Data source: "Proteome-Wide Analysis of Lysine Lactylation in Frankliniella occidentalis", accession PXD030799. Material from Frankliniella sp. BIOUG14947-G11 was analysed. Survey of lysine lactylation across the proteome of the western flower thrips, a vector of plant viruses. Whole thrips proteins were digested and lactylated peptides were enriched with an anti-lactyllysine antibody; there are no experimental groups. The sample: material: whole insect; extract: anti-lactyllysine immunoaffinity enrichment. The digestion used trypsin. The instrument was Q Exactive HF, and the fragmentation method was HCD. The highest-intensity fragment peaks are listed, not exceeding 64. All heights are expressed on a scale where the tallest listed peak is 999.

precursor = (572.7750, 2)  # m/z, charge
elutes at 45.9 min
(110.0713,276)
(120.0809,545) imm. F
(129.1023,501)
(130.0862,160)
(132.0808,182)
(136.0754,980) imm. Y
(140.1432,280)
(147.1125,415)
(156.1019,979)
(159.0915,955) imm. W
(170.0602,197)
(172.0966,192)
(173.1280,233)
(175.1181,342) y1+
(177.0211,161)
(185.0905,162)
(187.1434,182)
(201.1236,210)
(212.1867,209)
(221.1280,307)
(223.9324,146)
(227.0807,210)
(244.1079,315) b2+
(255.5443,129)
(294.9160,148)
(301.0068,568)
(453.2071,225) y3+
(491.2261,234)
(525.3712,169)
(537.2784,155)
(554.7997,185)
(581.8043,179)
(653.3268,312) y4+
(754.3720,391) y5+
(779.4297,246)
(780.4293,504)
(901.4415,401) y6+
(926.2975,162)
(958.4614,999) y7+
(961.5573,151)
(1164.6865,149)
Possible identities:
1) WGFTK[Lactyl]YDR: high, 90%
Mods: lactylation on K5 | Chemical formula: C54H73N13O15 | Precursor error: +0.5 ppm | Intensity explained: 41% | Backbone bonds with an ion: 6 of 7 | Residues the ladder does not order: Y6-D7